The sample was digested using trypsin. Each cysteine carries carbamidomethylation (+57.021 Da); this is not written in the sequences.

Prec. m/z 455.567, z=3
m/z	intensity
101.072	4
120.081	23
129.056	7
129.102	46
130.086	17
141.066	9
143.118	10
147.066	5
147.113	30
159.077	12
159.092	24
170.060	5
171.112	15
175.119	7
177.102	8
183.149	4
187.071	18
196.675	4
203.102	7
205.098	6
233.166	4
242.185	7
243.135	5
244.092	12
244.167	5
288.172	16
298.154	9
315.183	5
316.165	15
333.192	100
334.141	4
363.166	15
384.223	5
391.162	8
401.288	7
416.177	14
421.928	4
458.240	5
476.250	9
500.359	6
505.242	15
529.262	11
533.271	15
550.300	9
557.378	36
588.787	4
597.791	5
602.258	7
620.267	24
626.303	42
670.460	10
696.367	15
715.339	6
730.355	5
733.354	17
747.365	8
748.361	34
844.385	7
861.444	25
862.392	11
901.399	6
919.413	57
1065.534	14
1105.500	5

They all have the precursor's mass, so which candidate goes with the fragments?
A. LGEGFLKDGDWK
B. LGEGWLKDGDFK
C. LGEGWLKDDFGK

Option A. Matched fragment ions of the b and y series: 11 for A, 6 for B and 6 for C.

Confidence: 0.99
Annotated peaks: 120.081 [F immonium]; 129.102 [y(1)-H2O]; 130.086 [y(1)-NH3]; 143.118 [a(2)]; 147.113 [y(1)]; 159.077 [int GE-CO]; 159.092 [W immonium]; 171.112 [b(2)]; 177.102 [int GF-CO]; 187.071 [int GE]; 205.098 [int GF]; 242.185 [int LK]; 244.092 [int GEG]; 315.183 [y(2)-H2O]; 316.165 [y(2)-NH3]; 333.192 [y(2)]; 334.141 [int EGF]; 391.162 [int GEGF]; 416.177 [int KDGD]; 505.242 [y(4)]; 533.271 [y(9)++]; 588.787 [y(10)-H2O++]; 597.791 [y(10)++]; 602.258 [y(5)-H2O]; 620.267 [y(5)]; 626.303 [y(11)++]; 730.355 [y(6)-H2O]; 748.361 [y(6)]; 861.444 [y(7)]; 1065.534 [y(9)]